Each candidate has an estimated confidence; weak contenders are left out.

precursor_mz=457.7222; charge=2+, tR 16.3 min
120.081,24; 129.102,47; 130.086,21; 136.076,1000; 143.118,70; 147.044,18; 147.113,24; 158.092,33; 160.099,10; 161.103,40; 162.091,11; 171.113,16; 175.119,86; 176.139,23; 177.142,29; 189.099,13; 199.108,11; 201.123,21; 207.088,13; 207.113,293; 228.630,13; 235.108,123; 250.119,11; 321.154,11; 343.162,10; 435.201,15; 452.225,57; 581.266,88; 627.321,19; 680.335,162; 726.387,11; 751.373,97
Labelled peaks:
175.119,y1
452.225,y3
581.266,y4
680.335,y5
751.373,y6
235.108,b2
158.092,y1-NH3
321.154,y2-NH3
435.201,y3-NH3
207.113,a2
143.118,int. AV-CO
171.113,int. AV
343.162,int. VEN
136.076,imm Y
Top candidate: YAVENYR, 99%
PTMs: none
Elemental formula: C41H59N11O13
Precursor error: +0.5 ppm
Share of listed intensity explained: 85%
Bonds covered: 5 of 6
Measured neutral mass: 913.430 Da

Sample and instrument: The protease here was trypsin. Mass spectrometer: Q Exactive HF. Fragmentation method: HCD.